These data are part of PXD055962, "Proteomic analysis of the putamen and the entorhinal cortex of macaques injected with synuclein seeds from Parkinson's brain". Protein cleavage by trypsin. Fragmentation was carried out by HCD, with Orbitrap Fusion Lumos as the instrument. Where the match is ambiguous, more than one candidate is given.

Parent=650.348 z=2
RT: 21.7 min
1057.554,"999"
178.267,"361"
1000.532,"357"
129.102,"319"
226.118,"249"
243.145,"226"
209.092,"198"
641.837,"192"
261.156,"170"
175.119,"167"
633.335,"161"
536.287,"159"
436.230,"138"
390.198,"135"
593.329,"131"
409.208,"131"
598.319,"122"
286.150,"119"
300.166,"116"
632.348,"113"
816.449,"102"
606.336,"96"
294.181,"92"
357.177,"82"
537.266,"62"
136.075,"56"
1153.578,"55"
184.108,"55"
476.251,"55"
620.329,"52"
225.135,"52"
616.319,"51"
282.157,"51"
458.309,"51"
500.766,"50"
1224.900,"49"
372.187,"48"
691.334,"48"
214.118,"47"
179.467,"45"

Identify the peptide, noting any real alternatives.
NKGPSPVSSEGIK (99%)

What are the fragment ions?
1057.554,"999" y11
178.267,"361" none
1000.532,"357" y10
129.102,"319" y1-H2O
226.118,"249" b2-NH3
243.145,"226" b2
209.092,"198" none
641.837,"192" parent-NH3²⁺
261.156,"170" none
175.119,"167" none
633.335,"161" none
536.287,"159" none
436.230,"138" none
390.198,"135" none
593.329,"131" y12²⁺
409.208,"131" none
598.319,"122" none
286.150,"119" none
300.166,"116" b3
632.348,"113" none
816.449,"102" y8
606.336,"96" none
294.181,"92" none
357.177,"82" none
537.266,"62" none
136.075,"56" none
1153.578,"55" b12
184.108,"55" none
476.251,"55" none
620.329,"52" y6
225.135,"52" b2-H2O
616.319,"51" none
282.157,"51" b3-H2O
458.309,"51" none
500.766,"50" y10²⁺
1224.900,"49" none
372.187,"48" none
691.334,"48" none
214.118,"47" none
179.467,"45" none

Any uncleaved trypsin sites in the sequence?
Cleavage did not occur after K2; the total is 1.

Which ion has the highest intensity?
Peak m/z 1057.554 -> y11: the last 11 residues (GPSPVSSEGIK), charge 1+.

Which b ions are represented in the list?
b2, b3 and b12.